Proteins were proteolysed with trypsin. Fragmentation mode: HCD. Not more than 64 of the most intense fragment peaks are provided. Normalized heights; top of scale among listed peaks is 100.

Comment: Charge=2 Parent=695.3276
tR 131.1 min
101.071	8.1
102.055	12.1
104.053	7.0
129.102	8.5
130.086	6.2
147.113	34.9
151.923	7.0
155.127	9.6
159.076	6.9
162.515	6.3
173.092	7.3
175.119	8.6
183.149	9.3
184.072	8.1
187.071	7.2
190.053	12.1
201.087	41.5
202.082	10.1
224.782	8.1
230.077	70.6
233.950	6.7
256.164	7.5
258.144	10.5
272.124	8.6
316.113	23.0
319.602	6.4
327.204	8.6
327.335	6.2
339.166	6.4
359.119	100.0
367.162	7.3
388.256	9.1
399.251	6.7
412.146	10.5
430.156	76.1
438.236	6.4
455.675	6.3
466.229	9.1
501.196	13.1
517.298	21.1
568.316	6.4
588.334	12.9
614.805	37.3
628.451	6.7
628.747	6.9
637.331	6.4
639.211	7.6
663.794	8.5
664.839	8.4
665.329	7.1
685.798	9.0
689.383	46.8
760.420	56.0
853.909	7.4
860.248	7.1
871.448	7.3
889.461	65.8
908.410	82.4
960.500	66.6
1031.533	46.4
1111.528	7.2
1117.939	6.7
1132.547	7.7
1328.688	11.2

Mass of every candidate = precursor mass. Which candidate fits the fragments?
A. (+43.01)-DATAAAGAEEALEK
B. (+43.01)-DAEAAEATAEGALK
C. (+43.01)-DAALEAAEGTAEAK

The answer is B. Looking at matched b and y ions, we get 2 for A, 13 for B and 2 for C.

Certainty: secure, 99%
Assigned peaks: 102.055: E immonium | 129.102: y1-H2O | 130.086: y1-NH3 | 147.113: y1 | 159.076: int(EG-CO) | 173.092: int(AT) | 187.071: int(EG) | 201.087: int(AE) | 202.082: a2 | 230.077: b2 | 272.124: int(AEA) | 359.119: b3 | 388.256: y4 | 412.146: b4-H2O | 430.156: b4 | 501.196: b5 | 517.298: y5 | 588.334: y6 | 689.383: y7 | 760.420: y8 | 871.448: y9-H2O | 889.461: y9 | 960.500: y10 | 1031.533: y11